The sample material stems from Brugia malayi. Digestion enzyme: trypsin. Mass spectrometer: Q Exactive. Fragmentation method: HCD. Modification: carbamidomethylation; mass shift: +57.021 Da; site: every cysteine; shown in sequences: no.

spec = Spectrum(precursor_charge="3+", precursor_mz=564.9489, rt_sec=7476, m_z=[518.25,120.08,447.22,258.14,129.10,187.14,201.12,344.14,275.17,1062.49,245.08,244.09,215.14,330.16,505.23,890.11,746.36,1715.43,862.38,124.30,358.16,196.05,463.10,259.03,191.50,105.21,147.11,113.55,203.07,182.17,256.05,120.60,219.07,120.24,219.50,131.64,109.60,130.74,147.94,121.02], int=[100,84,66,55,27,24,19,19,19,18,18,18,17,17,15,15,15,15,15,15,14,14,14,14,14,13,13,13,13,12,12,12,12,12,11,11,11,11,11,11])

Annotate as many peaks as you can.
ion	m/z
immonium F	120.08
y1-H2O	129.10
y1	147.11
a2	187.14
b2	215.14
int DQ	244.09
int DE	245.08
y2-NH3	258.14
y2	275.17
int TLD	330.16
int LDD	344.14
int LDE	358.16
y4	447.22
int LDEF	505.23
y5	518.25
y7	746.36
b9	1062.49

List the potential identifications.
- ITLDEFLDDLAGDQK, 0.99

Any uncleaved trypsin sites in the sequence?
No site was missed.